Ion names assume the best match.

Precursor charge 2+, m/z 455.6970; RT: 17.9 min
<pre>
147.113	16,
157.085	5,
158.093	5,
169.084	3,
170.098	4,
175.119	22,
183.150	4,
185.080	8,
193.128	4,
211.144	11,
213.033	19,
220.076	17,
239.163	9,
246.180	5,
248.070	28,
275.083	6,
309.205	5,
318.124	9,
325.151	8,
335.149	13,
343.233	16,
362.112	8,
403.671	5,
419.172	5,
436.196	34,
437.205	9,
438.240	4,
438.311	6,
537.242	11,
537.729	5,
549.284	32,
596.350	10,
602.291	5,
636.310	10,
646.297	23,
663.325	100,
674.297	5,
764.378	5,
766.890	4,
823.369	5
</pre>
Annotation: y1 (175.119); y2 (335.149); y3 (436.196); y4 (549.284); y5 (663.325); b2 (248.070); b3 (362.112); y1-NH3 (158.093); y2-NH3 (318.124); y3-NH3 (419.172); y5-NH3 (646.297); y6-NH3^2+ (403.671); a2 (220.076); int. C(cam)N (275.083)
Peptide matches:
  SC(cam)NLTC(cam)R	99%
Chemical formula: C33H59N13O13S2
Calculated monoisotopic mass: 909.3797 Da
Error: -0.2 ppm
Intensity explained: 61%
Specificity: one end was not made by the enzyme
Residues whose order the peaks leave open: S1-C2

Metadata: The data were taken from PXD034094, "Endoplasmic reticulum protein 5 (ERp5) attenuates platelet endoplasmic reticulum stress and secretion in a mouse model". The specimen is from Mus musculus. Experimental condition: genotype: wild type; material: platelet releasate; treatment: thrombin 0.5 U/ml; time: 5 min; sex: male. Peptides were generated by digestion with trypsin. Recorded with HCD fragmentation (instrument: Q Exactive HF).